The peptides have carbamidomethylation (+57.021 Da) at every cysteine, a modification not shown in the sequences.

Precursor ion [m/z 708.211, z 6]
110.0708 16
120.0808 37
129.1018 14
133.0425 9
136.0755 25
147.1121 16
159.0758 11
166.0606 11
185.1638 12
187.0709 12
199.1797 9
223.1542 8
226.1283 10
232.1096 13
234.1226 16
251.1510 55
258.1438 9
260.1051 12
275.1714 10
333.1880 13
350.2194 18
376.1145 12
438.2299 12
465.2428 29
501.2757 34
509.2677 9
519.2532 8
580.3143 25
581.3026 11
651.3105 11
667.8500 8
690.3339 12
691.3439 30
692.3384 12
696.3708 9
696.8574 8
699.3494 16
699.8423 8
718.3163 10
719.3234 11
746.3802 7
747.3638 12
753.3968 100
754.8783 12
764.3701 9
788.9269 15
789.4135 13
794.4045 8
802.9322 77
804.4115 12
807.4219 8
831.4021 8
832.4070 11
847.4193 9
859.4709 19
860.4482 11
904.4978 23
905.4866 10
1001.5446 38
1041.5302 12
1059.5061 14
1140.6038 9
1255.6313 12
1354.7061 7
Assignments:
  147.1121 y1
  275.1714 y2
  438.2299 y3
  509.2677 y4
  580.3143 y5
  807.4219 y7
  904.4978 y8
  1001.5446 y9
  501.2757 y9^2
  251.1510 b2
  350.2194 b3
  465.2428 b4
  691.3439 b6
  696.3708 b12^2
  753.3968 b13^2
  802.9322 b14^2
  859.4709 b15^2
  129.1018 y1-H2O
  258.1438 y2-NH3
  847.4193 y15-NH3^2
  1255.6313 y22-NH3^2
  794.4045 b14-NH3^2
  223.1542 a2
  232.1096 int. VC-CO
  260.1051 int. VC
  110.0708 imm. H
  120.0808 imm. F
  133.0425 imm. C(cam)
  136.0755 imm. Y
Best candidate: LHVDPENFRLLGNVLVCVLAHHFGKEFTPPVQAAYQK - 90%
PTMs: only the fixed ones
Formula: C196H299N53O51S
Share of listed intensity explained: 64%

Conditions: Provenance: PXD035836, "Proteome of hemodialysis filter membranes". The specimen is from Homo sapiens. Sample conditions: material: hemodialysis membrane eluate; clinical group: end stage renal disease; treatment: hemodialysis; extract: chaotropic buffer elution; time: day 5; method: Orbitrap Exploris 480 with FAIMS. Protein cleavage by trypsin. The fragmentation method was HCD.